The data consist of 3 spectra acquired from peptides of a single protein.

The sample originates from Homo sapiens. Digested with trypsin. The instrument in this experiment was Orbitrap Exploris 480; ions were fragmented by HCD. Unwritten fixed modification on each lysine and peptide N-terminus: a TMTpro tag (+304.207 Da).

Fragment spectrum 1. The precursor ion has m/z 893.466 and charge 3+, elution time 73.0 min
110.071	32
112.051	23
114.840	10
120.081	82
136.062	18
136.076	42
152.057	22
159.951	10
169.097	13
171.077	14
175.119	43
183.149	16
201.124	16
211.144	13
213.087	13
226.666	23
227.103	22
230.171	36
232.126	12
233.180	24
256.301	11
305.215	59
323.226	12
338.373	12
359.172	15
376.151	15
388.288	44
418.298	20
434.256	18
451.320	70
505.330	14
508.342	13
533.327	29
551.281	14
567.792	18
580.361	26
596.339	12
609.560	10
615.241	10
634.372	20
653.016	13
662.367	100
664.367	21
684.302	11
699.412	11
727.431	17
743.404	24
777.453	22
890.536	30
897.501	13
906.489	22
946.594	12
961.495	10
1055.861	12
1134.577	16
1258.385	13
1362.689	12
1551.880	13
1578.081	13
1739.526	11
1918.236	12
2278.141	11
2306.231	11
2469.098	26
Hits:
* EVEPFNNIDIEISM[Oxidation]FEK (confidence 99%)
Labelled peaks: 451.320 is y1, 580.361 is y2, 727.431 is y3, 961.495 is y5, 434.256 is b1, 533.327 is b2, 662.367 is b3, 906.489 is b5, 1134.577 is b7, 1362.689 is b9, 897.501 is y5-64, 505.330 is a2, 634.372 is a3, 359.172 is internal PFN, 120.081 is Imm-F, 305.215 is whole tag

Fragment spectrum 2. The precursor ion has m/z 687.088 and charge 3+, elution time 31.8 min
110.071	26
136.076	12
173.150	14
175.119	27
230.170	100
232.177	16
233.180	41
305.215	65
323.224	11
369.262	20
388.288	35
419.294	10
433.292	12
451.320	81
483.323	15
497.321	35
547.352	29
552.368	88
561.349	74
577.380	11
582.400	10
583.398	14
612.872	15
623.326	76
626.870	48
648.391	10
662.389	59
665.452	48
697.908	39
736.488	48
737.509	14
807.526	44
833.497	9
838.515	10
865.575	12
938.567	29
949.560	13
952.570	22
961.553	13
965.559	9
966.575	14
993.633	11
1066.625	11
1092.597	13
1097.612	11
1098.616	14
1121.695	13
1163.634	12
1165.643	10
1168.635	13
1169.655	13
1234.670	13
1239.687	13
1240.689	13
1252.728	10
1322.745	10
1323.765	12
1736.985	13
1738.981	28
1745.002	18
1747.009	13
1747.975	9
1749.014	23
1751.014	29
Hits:
* KQQQMAALTK (confidence 99%)
Labelled peaks: 451.320 is y1, 552.368 is y2, 665.452 is y3, 736.488 is y4, 807.526 is y5, 938.567 is y6, 1066.625 is y7, 1322.745 is y9, 369.262 is b1^2, 865.575 is b2, 433.292 is b2^2, 993.633 is b3, 497.321 is b3^2, 1121.695 is b4, 561.349 is b4^2, 1252.728 is b5, 626.870 is b5^2, 1323.765 is b6, 662.389 is b6^2, 697.908 is b7^2, 305.215 is whole tag

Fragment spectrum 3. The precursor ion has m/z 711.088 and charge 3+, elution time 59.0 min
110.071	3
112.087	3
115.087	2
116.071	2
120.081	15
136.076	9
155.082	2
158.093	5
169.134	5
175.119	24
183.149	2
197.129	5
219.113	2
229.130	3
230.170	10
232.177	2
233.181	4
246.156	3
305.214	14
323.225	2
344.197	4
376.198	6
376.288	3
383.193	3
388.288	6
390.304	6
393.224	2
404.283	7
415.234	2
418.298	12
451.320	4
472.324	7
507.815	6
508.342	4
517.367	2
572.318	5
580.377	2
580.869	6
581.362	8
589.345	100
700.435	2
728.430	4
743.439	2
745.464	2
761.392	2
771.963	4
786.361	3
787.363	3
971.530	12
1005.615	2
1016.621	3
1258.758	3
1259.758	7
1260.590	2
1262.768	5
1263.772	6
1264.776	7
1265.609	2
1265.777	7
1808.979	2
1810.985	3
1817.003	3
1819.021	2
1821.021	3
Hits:
* LYFKPIGDPVFAR (confidence 99%)
Labelled peaks: 175.119 is y1, 246.156 is y2, 393.224 is y3, 589.345 is y5, 761.392 is y7, 971.530 is y9, 418.298 is b1, 581.362 is b2, 728.430 is b3, 580.869 is b4^2, 771.963 is b8^2, 158.093 is y1-17, 229.130 is y2-17, 376.198 is y3-17, 572.318 is y5-17, 390.304 is a1, 700.435 is a3, 169.134 is internal PV-28, 197.129 is internal PV, 219.113 is internal FA, 344.197 is internal PVF, 383.193 is internal PIGD, 415.234 is internal PVFA, 580.377 is internal FK, 743.439 is internal YFK, 112.087 is Imm-R-17, 120.081 is Imm-F, 136.076 is Imm-Y, 305.214 is whole tag

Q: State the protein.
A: Structural maintenance of chromosomes flexible hinge domain-containing protein 1 (SMCHD1, A6NHR9).